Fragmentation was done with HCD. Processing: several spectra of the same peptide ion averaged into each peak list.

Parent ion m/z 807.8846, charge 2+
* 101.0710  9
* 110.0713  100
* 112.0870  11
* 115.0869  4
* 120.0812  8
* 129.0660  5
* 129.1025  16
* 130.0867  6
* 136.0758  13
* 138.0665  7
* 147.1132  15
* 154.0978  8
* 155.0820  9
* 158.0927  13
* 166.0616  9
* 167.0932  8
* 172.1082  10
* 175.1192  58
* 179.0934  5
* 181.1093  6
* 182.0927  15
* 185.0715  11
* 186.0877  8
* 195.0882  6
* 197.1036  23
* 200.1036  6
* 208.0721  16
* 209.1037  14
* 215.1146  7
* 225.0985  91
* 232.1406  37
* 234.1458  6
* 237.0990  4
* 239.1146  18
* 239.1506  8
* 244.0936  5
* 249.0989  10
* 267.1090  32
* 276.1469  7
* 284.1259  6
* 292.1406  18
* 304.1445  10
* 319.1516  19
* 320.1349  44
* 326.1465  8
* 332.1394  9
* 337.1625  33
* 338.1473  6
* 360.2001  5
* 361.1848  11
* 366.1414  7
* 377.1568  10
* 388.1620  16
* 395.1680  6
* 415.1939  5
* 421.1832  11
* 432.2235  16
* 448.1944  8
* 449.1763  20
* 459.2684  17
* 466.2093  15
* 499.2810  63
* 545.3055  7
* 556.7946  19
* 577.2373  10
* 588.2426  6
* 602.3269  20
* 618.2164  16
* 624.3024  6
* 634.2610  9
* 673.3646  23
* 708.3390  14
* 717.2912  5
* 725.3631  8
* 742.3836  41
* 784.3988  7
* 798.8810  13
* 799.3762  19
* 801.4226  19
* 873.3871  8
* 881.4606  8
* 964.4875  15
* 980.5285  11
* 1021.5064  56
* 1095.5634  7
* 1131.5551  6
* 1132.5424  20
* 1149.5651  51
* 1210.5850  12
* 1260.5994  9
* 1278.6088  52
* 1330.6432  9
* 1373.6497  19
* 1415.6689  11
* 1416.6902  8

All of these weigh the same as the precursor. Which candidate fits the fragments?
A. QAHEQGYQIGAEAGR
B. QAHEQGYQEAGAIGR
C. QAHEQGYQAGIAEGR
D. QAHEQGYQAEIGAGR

C: QAHEQGYQAGIAEGR.

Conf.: 99%
Marked peaks: [(101.0710, "a1"), (110.0713, "immonium H"), (112.0870, "immonium R-17"), (129.0660, "internal-AG"), (136.0758, "immonium Y"), (158.0927, "y1-17"), (172.1082, "a2"), (175.1192, "y1"), (181.1093, "internal-AH-28"), (182.0927, "b2-18"), (186.0877, "internal-QG"), (200.1036, "b2"), (209.1037, "internal-AH"), (215.1146, "y2-17"), (232.1406, "y2"), (239.1146, "internal-HE-28"), (249.0989, "internal-HE-18"), (267.1090, "internal-HE"), (319.1516, "b3-18"), (320.1349, "b3-17"), (337.1625, "b3"), (338.1473, "internal-AHE"), (361.1848, "y3"), (377.1568, "internal-HEQ-18"), (395.1680, "internal-HEQ"), (415.1939, "y4-17"), (432.2235, "y4"), (448.1944, "b4-18"), (449.1763, "b4-17"), (466.2093, "b4"), (545.3055, "y5"), (577.2373, "b5-17"), (602.3269, "y6"), (634.2610, "b6-17"), (673.3646, "y7"), (708.3390, "y13^2"), (784.3988, "y8-17"), (798.8810, "precursor-18^2"), (799.3762, "precursor-17^2"), (801.4226, "y8"), (964.4875, "y9"), (1021.5064, "y10"), (1131.5551, "y11-18"), (1132.5424, "y11-17"), (1149.5651, "y11"), (1260.5994, "y12-18"), (1278.6088, "y12"), (1415.6689, "y13"), (1416.6902, "y13 isotope")]